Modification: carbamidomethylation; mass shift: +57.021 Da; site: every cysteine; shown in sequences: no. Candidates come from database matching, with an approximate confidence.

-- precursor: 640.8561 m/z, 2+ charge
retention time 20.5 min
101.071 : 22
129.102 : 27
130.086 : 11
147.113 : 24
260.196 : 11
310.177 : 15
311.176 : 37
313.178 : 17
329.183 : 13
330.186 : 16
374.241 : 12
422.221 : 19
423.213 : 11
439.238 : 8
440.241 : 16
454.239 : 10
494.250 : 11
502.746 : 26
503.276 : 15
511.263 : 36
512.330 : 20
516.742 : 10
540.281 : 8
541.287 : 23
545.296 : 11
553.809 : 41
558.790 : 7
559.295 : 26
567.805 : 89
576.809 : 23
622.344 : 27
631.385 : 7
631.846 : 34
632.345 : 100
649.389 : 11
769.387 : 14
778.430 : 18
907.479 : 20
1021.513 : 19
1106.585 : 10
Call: RLNKHEENLK, 0.99
PTMs: none
Monoisotopic mass: 1279.6997 Da
Precursor mass error: -1.6 ppm
Explained intensity: 69%
Measured neutral mass: 1279.698 Da
Residues the ladder does not order: R1-K4
Annotated peaks: [(129.102, "y1-H2O"), (130.086, "y1-NH3"), (147.113, "y1"), (260.196, "y2"), (374.241, "y3"), (440.241, "y7-H2O²⁺"), (454.239, "b7²⁺"), (502.746, "b8-NH3²⁺"), (503.276, "y4"), (511.263, "b8²⁺"), (512.330, "b4"), (553.809, "y9-H2O²⁺"), (558.790, "b9-H2O²⁺"), (559.295, "b9-NH3²⁺"), (567.805, "b9²⁺"), (631.385, "b5-H2O"), (631.846, "precursor-H2O²⁺"), (632.345, "precursor-NH3²⁺"), (649.389, "b5"), (769.387, "y6"), (778.430, "b6"), (907.479, "b7"), (1021.513, "b8"), (1106.585, "y9-H2O")]

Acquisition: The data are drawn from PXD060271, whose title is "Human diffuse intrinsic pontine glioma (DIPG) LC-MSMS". The biological source of the sample is Homo sapiens. The sample was digested using trypsin. Fragment spectra were generated by HCD and measured on Q Exactive HF.